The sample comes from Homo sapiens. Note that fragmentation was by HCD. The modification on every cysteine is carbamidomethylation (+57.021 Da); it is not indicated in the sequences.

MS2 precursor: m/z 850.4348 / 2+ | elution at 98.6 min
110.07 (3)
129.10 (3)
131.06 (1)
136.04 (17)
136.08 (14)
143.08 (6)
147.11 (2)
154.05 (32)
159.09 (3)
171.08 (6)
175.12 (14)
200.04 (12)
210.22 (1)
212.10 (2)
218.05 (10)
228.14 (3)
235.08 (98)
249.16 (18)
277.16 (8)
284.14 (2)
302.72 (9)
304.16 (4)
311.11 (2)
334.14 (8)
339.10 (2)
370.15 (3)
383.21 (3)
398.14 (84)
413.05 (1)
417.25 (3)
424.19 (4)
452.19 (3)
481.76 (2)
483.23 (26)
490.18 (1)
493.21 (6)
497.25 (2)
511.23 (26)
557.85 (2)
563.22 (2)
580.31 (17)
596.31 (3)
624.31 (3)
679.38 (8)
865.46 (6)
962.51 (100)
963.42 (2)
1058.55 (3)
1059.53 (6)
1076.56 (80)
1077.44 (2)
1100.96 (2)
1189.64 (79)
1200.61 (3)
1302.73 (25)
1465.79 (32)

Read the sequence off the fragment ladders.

With m/z 850.4348 and charge 2+, the precursor has a neutral mass of 1698.855 Da.

Reading the y ions from the C-terminus, with water plus a proton (19.018) as the start:
y1 175.12: +156.10 = R
y2 304.16: +129.04 = E
y3 417.25: +113.09 = L/I
y4 580.31: +163.06 = Y
y5 679.38: +99.07 = V
y6 865.46: +186.08 = W
y7 962.51: +97.05 = P
y8 1076.56: +114.05 = N
y9 1189.64: +113.08 = L/I
y10 1302.73: +113.09 = L/I
y11 1465.79: +163.06 = Y
Subtract the last y ion from the whole peptide (MH+): 234.07 = possibly M(+15.99) + S

b series (read from the N-terminus; start 1.007, a proton):
b2 235.08: +234.07 = possibly M(+15.99) + S
b3 398.14: +163.06 = Y
b4 511.23: +113.09 = L/I
b5 624.31: +113.08 = L/I

From these steps alone: [234.07 Da]YLLNPWVYLER. L = Leu or Ile.

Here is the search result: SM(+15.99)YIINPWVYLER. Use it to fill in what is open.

234.07 = SM(+15.99) (calculated 234.067)
Whole peptide: calculated 1698.844 Da, measured 1698.855.

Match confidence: 99%
Fragment ions: 136.08 = Imm-Y | 159.09 = Imm-W | 171.08 = b2-CH4SO | 175.12 = y1 | 212.10 = int NP | 228.14 = int IN | 235.08 = b2 | 249.16 = int YI-CO | 277.16 = int YI | 284.14 = int PW | 304.16 = y2 | 311.11 = int M(+15.99)Y | 334.14 = b3-CH4SO | 370.15 = a3 | 383.21 = int PWV | 398.14 = b3 | 417.25 = y3 | 424.19 = int M(+15.99)YI | 481.76 = y7 2+ | 483.23 = a4 | 493.21 = b4-H2O | 497.25 = int NPWV | 511.23 = b4 | 580.31 = y4 | 596.31 = a5 | 624.31 = b5 | 679.38 = y5 | 865.46 = y6 | 962.51 = y7 | 1058.55 = y8-H2O | 1059.53 = y8-NH3 | 1076.56 = y8 | 1189.64 = y9 | 1302.73 = y10 | 1465.79 = y11